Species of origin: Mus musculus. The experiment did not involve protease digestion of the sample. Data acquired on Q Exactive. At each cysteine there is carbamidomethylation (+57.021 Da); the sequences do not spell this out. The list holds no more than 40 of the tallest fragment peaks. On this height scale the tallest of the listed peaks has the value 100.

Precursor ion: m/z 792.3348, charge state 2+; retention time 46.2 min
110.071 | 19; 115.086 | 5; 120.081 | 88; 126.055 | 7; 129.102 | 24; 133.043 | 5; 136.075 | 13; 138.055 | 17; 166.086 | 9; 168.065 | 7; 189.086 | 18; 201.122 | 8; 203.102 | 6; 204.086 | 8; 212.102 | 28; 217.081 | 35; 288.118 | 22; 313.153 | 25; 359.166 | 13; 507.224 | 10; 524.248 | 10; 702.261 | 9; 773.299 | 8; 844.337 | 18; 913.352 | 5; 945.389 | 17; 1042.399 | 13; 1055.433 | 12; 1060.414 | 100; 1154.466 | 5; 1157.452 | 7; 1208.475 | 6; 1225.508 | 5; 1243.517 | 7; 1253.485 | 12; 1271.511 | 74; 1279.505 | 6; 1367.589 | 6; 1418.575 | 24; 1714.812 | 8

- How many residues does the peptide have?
  The peptide is 14 residues long.

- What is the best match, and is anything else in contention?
  SEAAADREDDPNFF [99%]

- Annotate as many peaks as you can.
  1060.414 → b10
120.081 → F immonium
1271.511 → b12
217.081 → b2
212.102 → int(PN)
313.153 → y2
1418.575 → b13
288.118 → b3
189.086 → a2
945.389 → b9
1042.399 → b10-H2O
507.224 → y4-NH3
524.248 → y4
166.086 → y1
1243.517 → a12
1208.475 → y10-NH3
1367.589 → y12
1154.466 → y9
1225.508 → y10

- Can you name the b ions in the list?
  b2, b3, b9, b10, b12 and b13.

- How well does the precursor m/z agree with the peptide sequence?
  The error is +0.9 ppm, given a calculated m/z of 792.3341.